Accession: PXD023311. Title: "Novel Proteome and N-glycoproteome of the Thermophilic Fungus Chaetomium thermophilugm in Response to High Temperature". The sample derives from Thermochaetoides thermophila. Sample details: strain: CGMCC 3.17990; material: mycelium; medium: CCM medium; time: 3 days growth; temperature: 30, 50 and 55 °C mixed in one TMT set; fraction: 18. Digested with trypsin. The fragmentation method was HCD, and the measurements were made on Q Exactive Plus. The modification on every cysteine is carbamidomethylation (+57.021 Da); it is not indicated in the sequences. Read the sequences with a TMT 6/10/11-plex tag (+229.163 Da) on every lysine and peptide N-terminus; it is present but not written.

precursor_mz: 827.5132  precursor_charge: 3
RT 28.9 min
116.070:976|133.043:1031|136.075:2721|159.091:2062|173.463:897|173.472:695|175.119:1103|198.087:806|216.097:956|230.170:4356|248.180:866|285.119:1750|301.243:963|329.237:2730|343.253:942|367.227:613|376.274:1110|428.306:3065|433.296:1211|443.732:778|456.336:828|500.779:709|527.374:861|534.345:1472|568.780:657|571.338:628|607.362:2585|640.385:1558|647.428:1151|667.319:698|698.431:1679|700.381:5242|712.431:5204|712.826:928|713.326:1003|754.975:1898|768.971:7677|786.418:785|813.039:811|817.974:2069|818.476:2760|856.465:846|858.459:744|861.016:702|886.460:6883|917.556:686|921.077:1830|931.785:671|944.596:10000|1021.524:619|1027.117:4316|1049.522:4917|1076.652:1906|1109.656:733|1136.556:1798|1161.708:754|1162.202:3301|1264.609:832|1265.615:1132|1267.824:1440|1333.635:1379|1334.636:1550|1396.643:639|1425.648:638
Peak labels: [(230.170, "tag ion"), (301.243, "a1"), (329.237, "b1"), (376.274, "y1"), (428.306, "b2"), (433.296, "y2"), (534.345, "y3"), (607.362, "b7++"), (640.385, "b4"), (647.428, "y4"), (712.431, "b9++"), (768.971, "b10++"), (786.418, "internal PDSEK"), (813.039, "y11++"), (856.465, "b6"), (861.016, "b12++"), (917.556, "b13++"), (921.077, "y13++"), (944.596, "y7"), (1027.117, "y15++"), (1076.652, "y16++"), (1267.824, "y10")]
Best hit: VVPDSEKPLIPSIITGK (very high)
Precursor error: -2.3 ppm; Backbone bonds with an ion: 12 of 16; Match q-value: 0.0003; Observed mass: 2479.518 Da; Residues whose order the peaks leave open: P3-D4, S5-E6, P8-L9, P11-S12
Further peaks fit a co-eluting peptide: VQNEWYSQCIP [z=2] - y1 116.070, b3 571.338, b4 700.381, b5 886.460, b6 1049.522, b7 1136.556, b8 1264.609